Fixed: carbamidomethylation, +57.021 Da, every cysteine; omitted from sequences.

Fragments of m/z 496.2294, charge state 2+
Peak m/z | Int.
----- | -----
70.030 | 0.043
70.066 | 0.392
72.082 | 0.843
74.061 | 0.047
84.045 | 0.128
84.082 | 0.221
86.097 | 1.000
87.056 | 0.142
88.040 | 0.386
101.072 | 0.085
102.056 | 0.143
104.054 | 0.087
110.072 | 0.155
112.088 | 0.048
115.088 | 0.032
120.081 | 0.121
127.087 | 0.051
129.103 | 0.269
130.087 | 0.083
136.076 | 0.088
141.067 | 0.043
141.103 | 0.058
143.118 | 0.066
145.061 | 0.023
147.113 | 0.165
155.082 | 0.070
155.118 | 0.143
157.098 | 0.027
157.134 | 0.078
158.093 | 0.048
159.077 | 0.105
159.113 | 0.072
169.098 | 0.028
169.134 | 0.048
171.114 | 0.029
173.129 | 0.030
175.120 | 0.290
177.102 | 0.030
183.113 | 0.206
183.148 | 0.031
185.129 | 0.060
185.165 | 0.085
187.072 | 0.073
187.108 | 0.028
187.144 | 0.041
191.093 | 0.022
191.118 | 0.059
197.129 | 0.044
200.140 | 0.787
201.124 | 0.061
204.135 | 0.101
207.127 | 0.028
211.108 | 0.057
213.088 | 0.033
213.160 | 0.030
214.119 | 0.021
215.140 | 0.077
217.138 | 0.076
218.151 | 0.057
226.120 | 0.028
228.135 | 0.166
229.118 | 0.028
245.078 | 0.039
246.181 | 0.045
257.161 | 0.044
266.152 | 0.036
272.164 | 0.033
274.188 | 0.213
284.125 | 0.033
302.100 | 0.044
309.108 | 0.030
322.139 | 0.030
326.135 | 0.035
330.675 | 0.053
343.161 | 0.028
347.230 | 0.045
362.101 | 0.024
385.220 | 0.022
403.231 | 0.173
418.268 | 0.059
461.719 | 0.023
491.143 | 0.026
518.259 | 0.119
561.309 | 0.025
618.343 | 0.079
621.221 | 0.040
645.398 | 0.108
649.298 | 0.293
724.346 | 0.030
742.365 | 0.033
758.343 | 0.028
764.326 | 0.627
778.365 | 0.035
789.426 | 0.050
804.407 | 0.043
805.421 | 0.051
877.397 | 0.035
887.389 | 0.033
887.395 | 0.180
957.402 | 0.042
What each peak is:
72.082 imm V
84.045 imm E-H2O
86.097 imm L/I
87.056 a1
88.040 imm D
102.056 imm E
104.054 imm M
112.088 imm R-NH3
158.093 y1-NH3
175.120 y1
200.140 a2
201.124 int. LD-CO
211.108 b2-NH3
228.135 b2
229.118 int. LD
245.078 int. DE
257.161 y2-NH3
274.188 y2
326.135 b3-NH3
343.161 b3
362.101 int. DMD
385.220 y3-H2O
403.231 y3
491.143 int. DMDE
518.259 y4
649.298 y5
764.326 y6
Call: NLDMDEVR [0.99]
PTMs: none; Chemical formula: C39H66N12O16S; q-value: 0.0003; Source protein: Thioredoxin (trxC, A0ABY3ZC13); Stretches of unproven order: N1-L2

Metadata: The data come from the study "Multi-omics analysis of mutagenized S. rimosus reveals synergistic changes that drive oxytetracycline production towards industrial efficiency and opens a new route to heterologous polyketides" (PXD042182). Source organism: Streptomyces rimosus subsp. rimosus. Sample conditions: material: cells. Peptides were produced with trypsin as the protease. These spectra were measured on Q Exactive HF. The peak lists were processed by MaxQuant, which moves fragments of known charge to their 1+ m/z.